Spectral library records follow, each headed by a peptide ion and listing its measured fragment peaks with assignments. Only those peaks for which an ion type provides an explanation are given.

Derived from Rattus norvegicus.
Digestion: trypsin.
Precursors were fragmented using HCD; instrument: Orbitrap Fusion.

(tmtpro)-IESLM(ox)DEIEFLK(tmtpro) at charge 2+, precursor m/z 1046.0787
120.081 11 immonium F
243.134 3 int EI
245.077 6 int DE
305.214 70 tag ion
390.303 54 a1
418.298 100 b1
451.320 100 y1
519.346 5 a2
547.341 38 b2
564.403 38 y2
606.376 6 a3
616.362 6 b3-H2O
634.372 28 b3
711.471 29 y3
719.462 10 a4
729.448 6 b4-H2O
747.457 25 b4
822.502 4 y4-H2O
830.495 7 b5-CH4SO
840.514 24 y4
894.495 4 b5
945.520 15 b6-CH4SO
946.523 17 b6-CH4SO M+1
953.599 5 y5
1009.517 5 b6
1014.079 11 precursor-CH4SO 2+
1074.562 24 b7-CH4SO
1082.638 9 y6
1138.563 5 b7
1187.648 5 b8-CH4SO
1188.650 7 b8-CH4SO M+1
1197.668 5 y7
1280.704 6 y8-CH4SO
1281.708 8 y8-CH4SO M+1
1316.690 8 b9-CH4SO
1317.689 10 b9-CH4SO M+1
1463.759 4 b10-CH4SO
Certainty: 99%

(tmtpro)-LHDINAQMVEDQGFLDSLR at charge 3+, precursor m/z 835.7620
120.081 19 immonium F
158.092 6 y1-NH3
173.128 3 int SL-CO
175.119 17 y1
186.087 7 int NA
200.103 4 int AQ
201.123 9 int SL
228.134 2 int IN
229.118 6 int DI
244.093 2 int DQ
253.093 5 int HD
271.176 2 y2-NH3
278.182 23 b2 2+
288.203 3 y2
298.140 3 int LDS-H2O
301.114 2 int DQG
305.214 15 tag ion
314.146 4 int NAQ
316.150 2 int LDS
335.696 100 b3 2+
343.161 2 int DIN
358.208 2 y3-NH3
375.235 39 y3
390.304 9 a1
392.238 18 b4 2+
418.298 34 b1
440.253 3 b5-H2O 2+
449.259 63 b5 2+
475.772 4 b6-H2O 2+
476.263 2 b6-NH3 2+
484.778 57 b6 2+
490.262 6 y4
527.363 3 a2
540.294 9 b7-NH3 2+
548.807 28 b7 2+
555.357 14 b2
603.346 6 y5
614.328 3 b8 2+
670.384 29 b3
750.415 4 y6
783.468 7 b4
807.436 14 y7
897.512 6 b5
917.483 4 y8-H2O
918.471 8 y8-NH3
935.495 14 y8
936.498 15 y8 M+1
968.548 7 b6
1050.522 10 y9
1051.524 10 y9 M+1
1096.607 3 b7
1161.553 3 y10-H2O
1162.555 3 y10-H2O M+1
1179.564 12 y10
1278.634 8 y11
1409.669 3 y12
Certainty: 99%

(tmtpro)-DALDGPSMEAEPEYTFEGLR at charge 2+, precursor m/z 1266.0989
120.081 4 immonium F
158.092 7 y1-NH3
175.119 29 y1
199.108 6 int EP-CO
227.103 13 int EP
237.123 2 int YT-CO
247.107 2 int YT-H2O
249.123 2 int TF
265.118 3 int YT
271.176 2 y2-NH3
288.203 4 y2
305.214 11 tag ion
328.198 6 y3-NH3
334.140 3 int FEG
345.224 49 y3
390.166 7 int PEY
420.241 92 b1
457.240 2 y4-NH3
463.283 12 a2
474.267 7 y4
491.213 3 int PEYT
491.278 56 b2
576.368 13 a3
604.304 2 y5-NH3
604.362 29 b3
621.335 5 y5
645.255 2 int PSMEAE
701.377 2 b4-H2O
719.389 100 b4
722.384 7 y6
767.326 2 int PEYTFE
776.410 14 b5
885.446 14 y7
886.449 15 y7 M+1
942.484 4 b7-H2O
960.494 5 b7
1091.532 2 b8
1093.532 4 y9-H2O
1094.515 3 y9-NH3
1095.521 4 y9-NH3 M+1
1111.540 36 y9
1112.543 40 y9 M+1
1220.576 2 b9
1240.581 6 y10
1311.621 8 y11
1312.623 12 y11 M+1
1420.656 5 b11
1421.656 8 b11 M+1
1571.699 2 y13
1572.701 3 y13 M+1
1812.812 6 y16
Certainty: 99%

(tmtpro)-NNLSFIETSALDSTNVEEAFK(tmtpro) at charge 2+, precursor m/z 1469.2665
120.081 3 immonium F
214.119 2 int NV
228.134 2 int NL
297.156 2 int NLS-H2O
305.214 30 tag ion
315.166 3 int NLS
387.187 2 int SALD
391.262 8 a1
402.198 2 int STNV
419.257 39 b1
451.320 100 y1
505.305 15 a2
533.300 66 b2
598.388 67 y2
618.389 37 a3
646.384 64 b3
669.425 54 y3
705.421 8 a4
715.405 21 b4-H2O
716.389 5 b4-NH3
733.416 65 b4
780.456 6 y4-H2O
798.467 29 y4
852.489 23 a5
862.473 23 b5-H2O
880.484 62 b5
909.500 6 y5-H2O
927.509 29 y5
965.573 10 a6
976.541 5 b6-NH3
993.568 40 b6
1026.577 10 y6
1094.617 4 a7
1105.587 4 b7-NH3
1122.611 35 b7
1140.622 10 y7
1205.646 3 b8-H2O
1223.658 11 b8
1241.669 5 y8
1292.679 4 b9-H2O
1310.691 9 b9
1328.701 12 y9
1363.717 4 b10-H2O
1381.725 5 b10
1443.728 6 y10
1556.811 3 y11
1609.837 4 b12
1815.926 2 y14
Certainty: 99%

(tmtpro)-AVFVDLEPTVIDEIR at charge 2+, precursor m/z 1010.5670
120.081 14 immonium F
158.092 6 y1-NH3
175.119 42 y1
271.176 7 y2-NH3
280.165 8 int PTV-H2O
288.203 55 y2
298.176 9 int PTV
305.214 58 tag ion
348.256 43 a1
376.251 100 b1
417.245 68 y3
447.324 10 a2
475.320 58 b2
526.286 8 int PTVID
532.272 8 y4
594.394 7 a3
622.387 35 b3
655.328 9 int PTVIDE
721.456 22 b4
836.482 39 b5
942.524 48 y8
949.568 8 b6
1002.061 9 precursor-NH3 2+
1071.567 8 y9
1078.610 26 b7
1184.650 38 y10
1185.656 55 y10 M+1
1299.676 10 y11
1545.818 12 y13
1546.814 20 y13 M+1
Certainty: 99%